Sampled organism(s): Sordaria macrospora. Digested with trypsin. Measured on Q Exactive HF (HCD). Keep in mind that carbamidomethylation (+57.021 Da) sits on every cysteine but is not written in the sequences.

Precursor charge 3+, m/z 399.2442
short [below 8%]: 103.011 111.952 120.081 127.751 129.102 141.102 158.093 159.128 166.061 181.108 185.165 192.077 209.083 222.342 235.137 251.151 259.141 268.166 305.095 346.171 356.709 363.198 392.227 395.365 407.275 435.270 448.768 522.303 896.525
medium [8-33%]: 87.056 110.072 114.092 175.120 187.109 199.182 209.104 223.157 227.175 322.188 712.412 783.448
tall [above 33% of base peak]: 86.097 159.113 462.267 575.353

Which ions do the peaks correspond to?
mz,ion
86.097,L/I immonium
110.072,H immonium
158.093,y1-NH3+
159.113,a2+
175.120,y1+
181.108,internal AH-CO
187.109,b2+
199.182,internal LL-CO
209.104,internal AH
223.157,internal HI-CO
227.175,internal LL
251.151,internal HI
259.141,y2-NH3+
322.188,internal LAH
346.171,y3-NH3+
356.709,y6++
363.198,y3+
392.227,y7++
435.270,internal LLAH
448.768,y8++
462.267,y4+
575.353,y5+
712.412,y6+
783.448,y7+
896.525,y8+

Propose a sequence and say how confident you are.
1. SVLLAHIVSTR [0.99]

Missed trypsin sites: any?
None.

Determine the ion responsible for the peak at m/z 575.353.
For m/z 575.353, the assignment is y5+: the last 5 residues (IVSTR), charge 1+.

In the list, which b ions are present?
b2.